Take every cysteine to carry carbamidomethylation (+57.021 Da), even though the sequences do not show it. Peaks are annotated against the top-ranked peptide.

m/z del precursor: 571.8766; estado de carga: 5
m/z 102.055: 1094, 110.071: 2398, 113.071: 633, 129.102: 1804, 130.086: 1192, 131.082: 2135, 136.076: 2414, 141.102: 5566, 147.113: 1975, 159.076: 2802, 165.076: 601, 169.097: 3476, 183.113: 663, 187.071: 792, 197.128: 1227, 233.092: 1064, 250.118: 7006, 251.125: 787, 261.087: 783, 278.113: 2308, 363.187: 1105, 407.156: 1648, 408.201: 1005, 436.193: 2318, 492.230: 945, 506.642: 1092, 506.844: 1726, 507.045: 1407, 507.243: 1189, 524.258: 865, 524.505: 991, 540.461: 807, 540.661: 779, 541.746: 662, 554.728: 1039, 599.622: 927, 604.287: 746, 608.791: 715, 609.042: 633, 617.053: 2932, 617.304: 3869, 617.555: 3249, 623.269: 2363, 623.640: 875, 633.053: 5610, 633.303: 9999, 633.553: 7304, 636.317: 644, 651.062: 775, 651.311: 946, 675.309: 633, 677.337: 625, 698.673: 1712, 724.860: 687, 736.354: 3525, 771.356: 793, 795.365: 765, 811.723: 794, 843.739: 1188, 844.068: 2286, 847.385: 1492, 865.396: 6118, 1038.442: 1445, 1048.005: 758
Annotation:
147.113 → y1 +K
724.860 → y13(2+)
698.673 → y20(3+)
843.739 → y25(3+)
159.076 → b2 +AS
129.102 → y1-H2O
130.086 → y1-NH3
131.082 → a2
102.055 → imm(E)
110.071 → imm(H)
844.068 → y25(3+)+i
Assignment: ASPAPGSGHPEGPGAHLDM(ox)NSLDRAQAAK
Conf.: 60%
Other candidates: another sequence or form (confidence 40%)

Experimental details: The biological source of the sample is Homo sapiens. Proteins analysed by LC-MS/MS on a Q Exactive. Proteolytic enzyme: trypsin. Note that fragmentation was by HCD.